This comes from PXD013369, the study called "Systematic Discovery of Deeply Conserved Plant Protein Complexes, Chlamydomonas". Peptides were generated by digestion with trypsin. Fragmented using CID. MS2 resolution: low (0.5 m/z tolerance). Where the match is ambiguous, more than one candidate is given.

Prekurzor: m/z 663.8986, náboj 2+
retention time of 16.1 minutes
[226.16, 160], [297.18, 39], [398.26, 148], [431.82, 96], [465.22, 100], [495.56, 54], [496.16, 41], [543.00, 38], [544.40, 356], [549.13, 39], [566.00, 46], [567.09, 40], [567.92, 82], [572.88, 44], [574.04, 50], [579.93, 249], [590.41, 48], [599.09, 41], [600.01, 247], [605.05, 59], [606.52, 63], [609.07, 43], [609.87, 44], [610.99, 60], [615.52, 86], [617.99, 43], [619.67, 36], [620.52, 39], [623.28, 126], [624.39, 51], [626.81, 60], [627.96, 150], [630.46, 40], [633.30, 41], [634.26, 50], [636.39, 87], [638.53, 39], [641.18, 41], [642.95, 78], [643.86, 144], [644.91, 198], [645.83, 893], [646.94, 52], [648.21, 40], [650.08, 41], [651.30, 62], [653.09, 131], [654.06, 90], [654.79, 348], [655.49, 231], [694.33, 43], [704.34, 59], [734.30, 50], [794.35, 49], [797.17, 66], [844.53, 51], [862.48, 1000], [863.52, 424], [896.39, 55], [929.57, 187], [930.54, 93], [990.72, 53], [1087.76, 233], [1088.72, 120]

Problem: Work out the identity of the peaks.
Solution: 398.26 = y4+; 623.28 = y6+; 694.33 = y7+; 862.48 = y9+; 431.82 = y9++; 990.72 = y10+; 1087.76 = y11+; 579.93 = y12++; 615.52 = y13++; 465.22 = b5+; 633.30 = b7+; 704.34 = b8+; 929.57 = b10+; 226.16 = y2-H2O+; 844.53 = y9-H2O+; 544.40 = y11++ or b6-H2O+; 654.79 = prec-H2O++; 624.39 = y6+ 13C; 863.52 = y9+ 13C; 930.54 = b10+ 13C; 1088.72 = y11+ 13C

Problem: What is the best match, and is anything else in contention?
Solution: PAAPKPAAPKPGPK
Probability: 99%
Also possible: none close